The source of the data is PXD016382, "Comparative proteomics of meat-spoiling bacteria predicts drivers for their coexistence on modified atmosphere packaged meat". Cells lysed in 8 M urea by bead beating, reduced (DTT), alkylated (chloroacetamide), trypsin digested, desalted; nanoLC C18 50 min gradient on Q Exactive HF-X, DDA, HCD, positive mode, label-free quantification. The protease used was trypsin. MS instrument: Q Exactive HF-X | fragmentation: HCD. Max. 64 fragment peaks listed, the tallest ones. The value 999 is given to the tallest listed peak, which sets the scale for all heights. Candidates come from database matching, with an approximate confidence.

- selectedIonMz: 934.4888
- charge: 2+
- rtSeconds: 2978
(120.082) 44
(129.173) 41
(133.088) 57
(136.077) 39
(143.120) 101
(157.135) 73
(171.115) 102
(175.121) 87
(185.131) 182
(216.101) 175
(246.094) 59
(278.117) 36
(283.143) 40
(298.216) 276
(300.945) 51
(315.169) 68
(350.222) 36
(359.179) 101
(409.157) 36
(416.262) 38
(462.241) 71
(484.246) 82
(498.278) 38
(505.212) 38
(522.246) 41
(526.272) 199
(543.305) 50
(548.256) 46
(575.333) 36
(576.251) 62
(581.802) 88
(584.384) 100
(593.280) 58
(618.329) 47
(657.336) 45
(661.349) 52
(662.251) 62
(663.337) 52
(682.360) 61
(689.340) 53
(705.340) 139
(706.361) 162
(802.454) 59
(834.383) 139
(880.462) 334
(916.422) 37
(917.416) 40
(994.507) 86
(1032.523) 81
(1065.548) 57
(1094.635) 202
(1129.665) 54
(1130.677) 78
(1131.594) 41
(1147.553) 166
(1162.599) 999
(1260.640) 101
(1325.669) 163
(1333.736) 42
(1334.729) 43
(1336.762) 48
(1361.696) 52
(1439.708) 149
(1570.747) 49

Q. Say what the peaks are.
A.
m/z 175.121: y1
m/z 526.272: y4
m/z 682.360: y6
m/z 880.462: y8
m/z 994.507: y9
m/z 1065.548: y10
m/z 1162.599: y11
m/z 581.802: y11 2+
m/z 1325.669: y12
m/z 663.337: y12 2+
m/z 1439.708: y13
m/z 1570.747: y14
m/z 185.131: b2
m/z 298.216: b3
m/z 543.305: b5
m/z 706.361: b6
m/z 689.340: b6-NH3
m/z 157.135: a2
m/z 246.094: internal MN
m/z 278.117: internal NY
m/z 283.143: internal PAN
m/z 359.179: internal LMN
m/z 409.157: internal MNY
m/z 522.246: internal LMNY
m/z 136.077: immonium Y

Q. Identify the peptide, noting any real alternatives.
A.
1. AILMNYPANPTGVTYSR, 99%

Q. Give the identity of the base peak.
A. That peak, m/z 1162.599, is y11: the last 11 residues (PANPTGVTYSR), charge 1+.